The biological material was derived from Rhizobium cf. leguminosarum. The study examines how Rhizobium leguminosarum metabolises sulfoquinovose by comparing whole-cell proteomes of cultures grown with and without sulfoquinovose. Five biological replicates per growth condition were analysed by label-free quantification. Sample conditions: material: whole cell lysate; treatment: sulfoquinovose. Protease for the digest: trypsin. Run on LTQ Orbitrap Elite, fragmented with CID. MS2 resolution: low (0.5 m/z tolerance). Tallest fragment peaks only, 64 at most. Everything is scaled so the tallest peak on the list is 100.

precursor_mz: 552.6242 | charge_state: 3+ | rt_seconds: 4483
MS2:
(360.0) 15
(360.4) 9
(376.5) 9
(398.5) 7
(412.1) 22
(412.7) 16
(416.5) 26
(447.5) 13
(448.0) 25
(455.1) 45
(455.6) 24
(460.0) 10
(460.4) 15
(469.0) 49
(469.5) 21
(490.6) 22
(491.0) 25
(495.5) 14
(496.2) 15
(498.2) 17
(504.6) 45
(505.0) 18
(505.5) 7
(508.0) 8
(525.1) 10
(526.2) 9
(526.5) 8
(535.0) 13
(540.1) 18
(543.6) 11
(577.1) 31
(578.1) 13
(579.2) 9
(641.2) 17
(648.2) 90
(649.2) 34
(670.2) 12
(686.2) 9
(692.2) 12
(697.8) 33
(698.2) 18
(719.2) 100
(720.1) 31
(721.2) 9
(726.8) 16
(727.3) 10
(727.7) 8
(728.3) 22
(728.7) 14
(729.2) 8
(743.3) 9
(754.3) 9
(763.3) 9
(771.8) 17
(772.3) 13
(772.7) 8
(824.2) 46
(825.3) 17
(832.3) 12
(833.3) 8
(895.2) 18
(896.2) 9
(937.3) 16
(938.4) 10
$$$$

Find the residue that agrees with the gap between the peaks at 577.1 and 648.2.
The gap equals 71.1 and corresponds to alanine (A), which has a residue mass of 71.0.

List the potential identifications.
LSNMHGLAIAAEMLGK, firm, 99%

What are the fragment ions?
y5	577.1
y6	648.2
y7	719.2
y8	832.3
y8(2+)	416.5
y14(2+)	728.3
y15(2+)	771.8
b8	824.2
b8(2+)	412.7
b9	937.3
b9(2+)	469.0
b10(2+)	504.6
b11(2+)	540.1
b13(2+)	670.2
b14(2+)	726.8
y4 or y13(3+)	448.0
y5 isotope	578.1
y6 isotope	649.2
y7 isotope	720.1
b8 isotope	825.3
b9 isotope	938.4

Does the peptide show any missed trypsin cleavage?
Missed cleavages: none.

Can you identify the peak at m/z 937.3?
m/z 937.3 is labelled b9, which refers to the first 9 residues (LSNMHGLAI), charge 1+.

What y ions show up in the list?
y5, y6, y7, y8, y14 and y15.

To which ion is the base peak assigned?
At m/z 719.2: y7, corresponding to the last 7 residues (AAEMLGK), charge 1+.